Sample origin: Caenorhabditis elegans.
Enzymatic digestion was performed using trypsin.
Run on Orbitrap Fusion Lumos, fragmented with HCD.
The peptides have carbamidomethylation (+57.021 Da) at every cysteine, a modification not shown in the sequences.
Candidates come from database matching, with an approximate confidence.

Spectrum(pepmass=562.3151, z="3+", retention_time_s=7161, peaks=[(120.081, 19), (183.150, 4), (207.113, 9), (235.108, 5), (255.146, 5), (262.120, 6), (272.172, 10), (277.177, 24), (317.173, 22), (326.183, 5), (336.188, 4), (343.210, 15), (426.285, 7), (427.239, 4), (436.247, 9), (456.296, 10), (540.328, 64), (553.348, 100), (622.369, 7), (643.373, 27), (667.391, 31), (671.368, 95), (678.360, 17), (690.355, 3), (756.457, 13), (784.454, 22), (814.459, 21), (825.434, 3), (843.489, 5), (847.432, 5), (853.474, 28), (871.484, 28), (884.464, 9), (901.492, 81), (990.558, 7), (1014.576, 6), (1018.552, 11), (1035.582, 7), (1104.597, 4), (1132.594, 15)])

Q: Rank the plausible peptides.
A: RAVVNMISFNPIAPR
ID confidence: 0.99

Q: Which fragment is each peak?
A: y5 = 553.348 | b6 = 671.368 | y8 = 901.492 | b5 = 540.328 | y6 = 667.391 | b8 = 871.484 | b8-H2O = 853.474 | a6 = 643.373 | y5++ = 277.177 | b7 = 784.454 | y7 = 814.459 | F immonium = 120.081 | y3 = 343.210 | b10 = 1132.594 | a7 = 756.457 | b9 = 1018.552 | y4 = 456.296 | y2 = 272.172 | SF-CO internal = 207.113 | y8-NH3 = 884.464 | b8++ = 436.247 | b4 = 426.285 | a9 = 990.558 | FN internal = 262.120 | y9 = 1014.576 | y2-NH3 = 255.146 | a8 = 843.489 | y3-NH3 = 326.183 | SF internal = 235.108 | a10 = 1104.597 | b8-H2O++ = 427.239 | b6++ = 336.188